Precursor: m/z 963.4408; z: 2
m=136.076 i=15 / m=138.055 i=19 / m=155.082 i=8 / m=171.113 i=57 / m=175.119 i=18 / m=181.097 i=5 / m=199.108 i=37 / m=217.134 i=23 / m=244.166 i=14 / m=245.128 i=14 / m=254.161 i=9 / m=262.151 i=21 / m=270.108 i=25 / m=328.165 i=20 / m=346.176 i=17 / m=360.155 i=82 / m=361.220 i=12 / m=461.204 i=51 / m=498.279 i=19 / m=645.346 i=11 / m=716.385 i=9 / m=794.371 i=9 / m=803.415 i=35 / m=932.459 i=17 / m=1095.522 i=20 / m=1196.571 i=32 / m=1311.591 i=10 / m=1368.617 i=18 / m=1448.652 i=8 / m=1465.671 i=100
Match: TPFDPGDTYESAFHVSR
Assignment confidence: 99%
Alternatives: none
PTMs: none
Share of listed intensity explained: 93%
Backbone bonds with an ion: 15 of 16
From protein: Serpin family A member 3 (SERPINA3, F6ZLR1)
Protein's organism: Equus caballus
Marked peaks: 175.119: y1+; 262.151: y2+; 361.220: y3+; 498.279: y4+; 645.346: y5+; 716.385: y6+; 803.415: y7+; 932.459: y8+; 1095.522: y9+; 1196.571: y10+; 1311.591: y11+; 1368.617: y12+; 1465.671: y13+; 199.108: b2+; 346.176: b3+; 461.204: b4+; 1448.652: y13-NH3+; 181.097: b2-H2O+; 328.165: b3-H2O+; 171.113: a2+; 155.082: int. PG; 217.134: int. PF-CO; 245.128: int. PF; 270.108: int. DPG; 360.155: int. PFD; 136.076: immonium Y

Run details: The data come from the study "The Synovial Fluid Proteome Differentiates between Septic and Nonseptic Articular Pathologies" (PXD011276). Source organism: Equus caballus. Recorded for this sample: material: synovial fluid; health: osteochondrosis; extract: ProteoMiner low-abundance protein enrichment, on-bead tryptic digest. The sample was digested using trypsin. Mass spectrometer: Q Exactive.